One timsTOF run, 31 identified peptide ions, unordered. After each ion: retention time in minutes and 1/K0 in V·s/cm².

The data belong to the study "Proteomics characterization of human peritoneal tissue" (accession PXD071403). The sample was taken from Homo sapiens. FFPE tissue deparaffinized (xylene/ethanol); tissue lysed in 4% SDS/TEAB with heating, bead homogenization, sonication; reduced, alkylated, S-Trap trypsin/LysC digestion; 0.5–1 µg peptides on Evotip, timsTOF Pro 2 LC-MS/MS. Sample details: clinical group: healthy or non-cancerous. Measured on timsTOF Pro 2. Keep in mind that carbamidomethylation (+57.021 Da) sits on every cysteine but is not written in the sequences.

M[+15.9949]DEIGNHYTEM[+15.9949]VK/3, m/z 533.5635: 17.1 min, 1/K0 0.797
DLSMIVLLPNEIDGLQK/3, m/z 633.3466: 84.2 min, 1/K0 0.823
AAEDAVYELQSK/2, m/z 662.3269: 30.6 min, 1/K0 0.968
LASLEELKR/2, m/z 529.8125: 23.3 min, 1/K0 0.897
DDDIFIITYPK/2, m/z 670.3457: 67.8 min, 1/K0 1.002
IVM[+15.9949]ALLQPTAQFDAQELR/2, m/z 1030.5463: 62.1 min, 1/K0 1.204
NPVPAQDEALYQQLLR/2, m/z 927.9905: 63.9 min, 1/K0 1.108
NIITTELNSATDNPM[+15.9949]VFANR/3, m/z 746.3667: 64.5 min, 1/K0 0.973
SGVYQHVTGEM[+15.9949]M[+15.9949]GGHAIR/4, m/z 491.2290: 12.4 min, 1/K0 0.827
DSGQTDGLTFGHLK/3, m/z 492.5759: 34.9 min, 1/K0 0.794
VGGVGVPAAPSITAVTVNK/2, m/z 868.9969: 48.7 min, 1/K0 1.093
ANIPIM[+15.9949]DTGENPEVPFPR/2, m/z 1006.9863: 52.3 min, 1/K0 1.153
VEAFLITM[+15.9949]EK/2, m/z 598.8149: 42.6 min, 1/K0 0.902
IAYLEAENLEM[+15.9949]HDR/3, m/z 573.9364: 35.2 min, 1/K0 0.843
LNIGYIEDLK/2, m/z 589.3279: 58.8 min, 1/K0 0.934
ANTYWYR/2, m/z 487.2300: 28.0 min, 1/K0 0.816
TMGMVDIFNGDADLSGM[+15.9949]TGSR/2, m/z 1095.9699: 67.8 min, 1/K0 1.225
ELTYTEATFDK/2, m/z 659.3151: 35.7 min, 1/K0 0.950
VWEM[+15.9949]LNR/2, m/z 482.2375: 22.8 min, 1/K0 0.825
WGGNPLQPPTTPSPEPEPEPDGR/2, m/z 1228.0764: 47.8 min, 1/K0 1.259
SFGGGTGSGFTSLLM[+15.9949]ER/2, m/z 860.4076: 62.6 min, 1/K0 1.103
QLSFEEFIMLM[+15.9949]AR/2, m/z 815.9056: 77.6 min, 1/K0 1.051
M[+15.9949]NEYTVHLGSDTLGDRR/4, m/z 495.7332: 27.9 min, 1/K0 0.822
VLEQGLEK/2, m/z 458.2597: 13.4 min, 1/K0 0.811
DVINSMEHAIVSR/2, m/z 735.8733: 59.7 min, 1/K0 1.047
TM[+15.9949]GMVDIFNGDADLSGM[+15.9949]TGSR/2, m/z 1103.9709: 61.6 min, 1/K0 1.220
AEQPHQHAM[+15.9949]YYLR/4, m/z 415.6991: 10.3 min, 1/K0 0.778
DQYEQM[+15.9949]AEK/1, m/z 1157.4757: 6.0 min, 1/K0 1.453
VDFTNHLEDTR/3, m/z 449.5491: 26.6 min, 1/K0 0.791
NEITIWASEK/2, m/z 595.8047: 45.1 min, 1/K0 0.900
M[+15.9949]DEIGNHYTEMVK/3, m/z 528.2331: 26.3 min, 1/K0 0.843